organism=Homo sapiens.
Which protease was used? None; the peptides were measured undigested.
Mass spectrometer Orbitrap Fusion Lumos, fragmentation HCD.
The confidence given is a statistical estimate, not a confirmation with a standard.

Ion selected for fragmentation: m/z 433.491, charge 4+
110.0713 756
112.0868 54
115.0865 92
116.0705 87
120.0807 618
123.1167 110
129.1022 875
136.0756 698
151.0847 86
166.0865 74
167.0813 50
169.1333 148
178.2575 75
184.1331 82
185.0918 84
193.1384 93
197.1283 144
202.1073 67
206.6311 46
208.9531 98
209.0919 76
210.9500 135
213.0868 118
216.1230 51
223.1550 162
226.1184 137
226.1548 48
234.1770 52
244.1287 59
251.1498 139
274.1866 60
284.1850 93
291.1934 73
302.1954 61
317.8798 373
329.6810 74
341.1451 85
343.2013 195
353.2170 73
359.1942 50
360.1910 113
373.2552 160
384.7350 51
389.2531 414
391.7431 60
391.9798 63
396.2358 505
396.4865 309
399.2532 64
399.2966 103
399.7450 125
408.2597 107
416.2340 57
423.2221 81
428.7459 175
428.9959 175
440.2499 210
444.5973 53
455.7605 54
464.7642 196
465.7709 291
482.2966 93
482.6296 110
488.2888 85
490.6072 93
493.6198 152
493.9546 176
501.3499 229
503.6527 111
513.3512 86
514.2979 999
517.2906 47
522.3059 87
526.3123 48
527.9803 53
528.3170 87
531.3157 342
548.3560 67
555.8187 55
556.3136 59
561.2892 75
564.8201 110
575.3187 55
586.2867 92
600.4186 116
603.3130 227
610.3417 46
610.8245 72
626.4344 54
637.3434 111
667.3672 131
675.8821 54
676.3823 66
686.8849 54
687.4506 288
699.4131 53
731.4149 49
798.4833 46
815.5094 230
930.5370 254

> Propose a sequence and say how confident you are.
DKPVYTPDQSVKVRV
ID confidence: very high

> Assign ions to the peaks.
274.19 is y2 | 373.26 is y3 | 501.35 is y4 | 600.42 is y5 | 687.45 is y6 | 815.51 is y7 | 408.26 is y7^2 | 930.54 is y8 | 465.77 is y8^2 | 514.30 is y9^2 | 343.20 is y9^3 | 564.82 is y10^2 | 244.13 is b2 | 440.25 is b4 | 603.31 is b5 | 798.48 is y7-NH3 | 399.25 is y7-H2O^2 | 399.75 is y7-NH3^2 | 555.82 is y10-H2O^2 | 556.31 is y10-NH3^2 | 637.34 is y11-H2O^2 | 686.88 is y12-H2O^2 | 226.12 is b2-H2O | 423.22 is b4-NH3 | 586.29 is b5-NH3 | 575.32 is a5 | 341.15 is PDQ internal | 360.19 is PVY internal | 488.29 is KPVY internal | 112.09 is imm R-NH3 | 136.08 is imm Y